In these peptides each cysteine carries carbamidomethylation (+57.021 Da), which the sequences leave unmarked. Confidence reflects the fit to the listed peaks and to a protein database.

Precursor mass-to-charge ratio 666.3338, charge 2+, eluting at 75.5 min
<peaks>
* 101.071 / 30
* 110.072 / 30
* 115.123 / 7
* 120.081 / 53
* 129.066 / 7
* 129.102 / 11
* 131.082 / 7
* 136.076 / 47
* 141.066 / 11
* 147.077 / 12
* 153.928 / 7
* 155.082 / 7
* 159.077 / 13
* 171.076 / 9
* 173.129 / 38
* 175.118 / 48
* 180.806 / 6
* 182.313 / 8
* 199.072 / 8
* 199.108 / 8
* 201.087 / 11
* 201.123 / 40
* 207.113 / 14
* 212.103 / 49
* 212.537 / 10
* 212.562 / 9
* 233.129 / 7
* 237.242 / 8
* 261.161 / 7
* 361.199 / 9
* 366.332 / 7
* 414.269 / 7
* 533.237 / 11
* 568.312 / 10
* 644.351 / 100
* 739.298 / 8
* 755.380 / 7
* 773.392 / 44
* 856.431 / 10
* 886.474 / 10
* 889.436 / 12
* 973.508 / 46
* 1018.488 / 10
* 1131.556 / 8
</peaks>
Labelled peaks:
175.12: y1
361.20: y2
644.35: y5
773.39: y6
886.47: y7
973.51: y8
159.08: b2
755.38: y6-H2O
141.07: b2-H2O
212.10: b3-H2O
131.08: a2
173.13: int. SL-CO
201.09: int. AE
201.12: int. SL
Sequence: ASAESLEPVSWR (0.99)
Mods: none
Elemental formula: C58H90N16O20
Matched intensity: 53%
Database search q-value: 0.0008
From protein: Tensin-2 (TNS2, Q63HR2)
Protein positions: 870-881
Termini: one end was not made by the enzyme

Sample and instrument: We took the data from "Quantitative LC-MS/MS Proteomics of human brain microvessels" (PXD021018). Species sampled: Homo sapiens. Sample conditions: material: brain microvessels; extract: tryptic peptides (FASP). Digestion: trypsin. Instrument = Q Exactive HF; fragmentation = HCD.